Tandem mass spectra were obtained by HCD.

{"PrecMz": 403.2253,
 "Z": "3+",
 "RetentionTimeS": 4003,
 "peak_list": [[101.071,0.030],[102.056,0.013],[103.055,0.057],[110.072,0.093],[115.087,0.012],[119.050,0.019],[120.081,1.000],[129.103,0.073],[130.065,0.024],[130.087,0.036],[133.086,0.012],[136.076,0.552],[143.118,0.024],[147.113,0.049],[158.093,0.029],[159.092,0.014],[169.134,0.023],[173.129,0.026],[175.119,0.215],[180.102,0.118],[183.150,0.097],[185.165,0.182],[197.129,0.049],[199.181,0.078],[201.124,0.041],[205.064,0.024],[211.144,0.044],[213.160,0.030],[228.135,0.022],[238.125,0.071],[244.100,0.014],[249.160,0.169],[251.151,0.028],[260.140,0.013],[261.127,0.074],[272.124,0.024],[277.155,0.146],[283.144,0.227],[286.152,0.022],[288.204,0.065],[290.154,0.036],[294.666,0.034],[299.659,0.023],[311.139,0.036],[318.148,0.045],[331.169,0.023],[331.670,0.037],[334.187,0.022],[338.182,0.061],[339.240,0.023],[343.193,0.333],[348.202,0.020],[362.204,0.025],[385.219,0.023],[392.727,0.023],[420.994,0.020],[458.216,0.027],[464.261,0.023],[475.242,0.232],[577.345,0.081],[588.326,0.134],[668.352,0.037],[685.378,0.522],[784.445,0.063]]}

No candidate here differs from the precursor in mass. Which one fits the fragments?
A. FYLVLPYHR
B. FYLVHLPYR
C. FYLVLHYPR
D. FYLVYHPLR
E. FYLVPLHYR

E, FYLVPLHYR. b and y ions matched in the spectrum: 8 for A, 7 for B, 6 for C, 7 for D and 11 for E.

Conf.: very strong
Matched peaks:
110.072,imm. H
120.081,imm. F
136.076,imm. Y
158.093,y1-17
169.134,VP-28 internal
175.119,y1
183.150,PL-28 internal
185.165,LV-28 internal
197.129,VP internal
211.144,PL internal
213.160,LV internal
238.125,y3(2+)
249.160,YL-28 internal
251.151,LH internal
277.155,YL internal
283.144,a2
286.152,y4-17(2+)
294.666,y4(2+)
311.139,b2
338.182,y2
343.193,y5(2+)
348.202,PLH internal
392.727,y6(2+)
458.216,y3-17
475.242,y3
588.326,y4
668.352,y5-17
685.378,y5
784.445,y6